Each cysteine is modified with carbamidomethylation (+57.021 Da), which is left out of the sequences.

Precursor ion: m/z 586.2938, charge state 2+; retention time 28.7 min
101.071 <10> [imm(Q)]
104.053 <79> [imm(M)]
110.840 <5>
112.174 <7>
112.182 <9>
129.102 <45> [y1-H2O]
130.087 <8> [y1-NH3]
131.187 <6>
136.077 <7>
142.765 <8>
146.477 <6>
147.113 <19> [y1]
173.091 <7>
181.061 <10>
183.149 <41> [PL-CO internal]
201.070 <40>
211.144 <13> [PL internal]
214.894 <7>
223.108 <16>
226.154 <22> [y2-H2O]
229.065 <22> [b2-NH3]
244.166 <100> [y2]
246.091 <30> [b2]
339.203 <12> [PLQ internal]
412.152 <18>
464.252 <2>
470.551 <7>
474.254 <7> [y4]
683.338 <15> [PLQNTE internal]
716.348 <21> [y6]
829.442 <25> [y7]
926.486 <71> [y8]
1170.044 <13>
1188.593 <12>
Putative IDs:
* MNPLQNTEPK (prob. 0.99)
Formula: C49H82N14O17S; Precursor mass error: +2.3 ppm; Backbone bonds with an ion: 6 of 9; Protein: Cytosol non-specific dipeptidase (TPE_1481, S6A3Z7); Protein positions: 1-10; Precursor neutral mass: 1170.573 Da

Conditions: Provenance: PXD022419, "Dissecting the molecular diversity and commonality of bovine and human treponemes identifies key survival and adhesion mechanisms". Protease for the digest: trypsin. MS instrument: Q Exactive.